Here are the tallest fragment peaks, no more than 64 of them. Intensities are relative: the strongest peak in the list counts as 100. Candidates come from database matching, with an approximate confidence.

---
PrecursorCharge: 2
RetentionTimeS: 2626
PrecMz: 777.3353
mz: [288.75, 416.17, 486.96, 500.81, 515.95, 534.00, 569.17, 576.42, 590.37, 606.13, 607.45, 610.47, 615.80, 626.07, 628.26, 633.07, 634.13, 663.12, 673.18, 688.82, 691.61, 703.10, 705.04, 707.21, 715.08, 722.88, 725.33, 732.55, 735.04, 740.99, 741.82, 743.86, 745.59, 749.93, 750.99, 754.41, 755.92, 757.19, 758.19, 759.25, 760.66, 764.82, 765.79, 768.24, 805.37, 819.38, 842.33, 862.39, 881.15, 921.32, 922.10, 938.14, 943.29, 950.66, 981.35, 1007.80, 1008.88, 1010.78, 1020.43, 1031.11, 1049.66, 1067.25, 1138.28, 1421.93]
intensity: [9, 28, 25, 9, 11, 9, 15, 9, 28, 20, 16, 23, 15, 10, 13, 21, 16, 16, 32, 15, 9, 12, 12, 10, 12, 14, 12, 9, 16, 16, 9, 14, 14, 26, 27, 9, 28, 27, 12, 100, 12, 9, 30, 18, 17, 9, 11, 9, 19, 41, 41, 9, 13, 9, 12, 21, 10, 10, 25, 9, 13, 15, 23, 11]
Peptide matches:
* M[Oxidation]ADEAVC[Methylthio]VGEAPTAK (confidence 99%)
Calculated mass: 1552.6572 Da | Precursor error: -0.7 ppm | Matched intensity: 22% | Bond coverage: 6 of 14 | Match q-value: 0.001 | Species: Caenorhabditis elegans | Stretches of unproven order: M1-A5, C7-V8, P12-K15
Annotated peaks:
416.17: y(4)+
515.95: b(5)-H2O+
534.00: b(5)+
633.07: b(6)+
673.18: y(7)+
768.24: prec-H2O++
881.15: b(8)+
921.32: y(9)+
938.14: b(9)+
1020.43: y(10)+
1067.25: b(10)+
1138.28: b(11)+

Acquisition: Species in the dataset: Caenorhabditis elegans and Homo sapiens. Recorded for this sample: material: whole worms; genotype: HA::PAQR-2 (endogenous tag); extract: anti-HA immunoprecipitate; method: Orbitrap Fusion, CID ion trap. The peptides come from proteins digested with trypsin. Precursor fragmentation: CID. MS2 resolution: low (0.5 m/z tolerance).